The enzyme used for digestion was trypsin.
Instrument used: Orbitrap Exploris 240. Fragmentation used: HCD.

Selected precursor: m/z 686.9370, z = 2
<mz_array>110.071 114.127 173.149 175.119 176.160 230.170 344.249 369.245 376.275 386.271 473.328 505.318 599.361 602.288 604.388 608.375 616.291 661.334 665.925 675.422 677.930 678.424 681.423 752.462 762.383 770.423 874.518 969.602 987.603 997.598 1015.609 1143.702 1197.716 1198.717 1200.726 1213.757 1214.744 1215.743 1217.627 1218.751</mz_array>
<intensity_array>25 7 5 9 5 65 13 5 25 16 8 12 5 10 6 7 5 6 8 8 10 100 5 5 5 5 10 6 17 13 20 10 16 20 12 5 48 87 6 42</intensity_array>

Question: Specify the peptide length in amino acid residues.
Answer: 8 residues in total.

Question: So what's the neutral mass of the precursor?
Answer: 1371.859 Da, where the mass equals 2 times (m/z − 1.00728).

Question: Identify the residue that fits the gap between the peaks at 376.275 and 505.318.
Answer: Delta = 129.043; match: glutamate (E) (residue mass 129.043).

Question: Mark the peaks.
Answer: 230.170 = whole tag, 376.275 = y1, 386.271 = b1, 505.318 = y2, 604.388 = y3, 675.422 = y4, 677.930 = precursor-18^2+, 678.424 = precursor-17^2+, 681.423 = b4-17, 752.462 = b5-17, 874.518 = y6, 969.602 = a7, 987.603 = y7, 997.598 = b7

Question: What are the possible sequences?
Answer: [TMT6plex]-RIAQAVEK[TMT6plex]
Match confidence: high, 99%

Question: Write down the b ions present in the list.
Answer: b1 and b7.

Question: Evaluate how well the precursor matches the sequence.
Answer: -0.7 ppm, based on a calculated m/z of 686.9375.

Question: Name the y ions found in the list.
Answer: y1, y2, y3, y4, y6 and y7.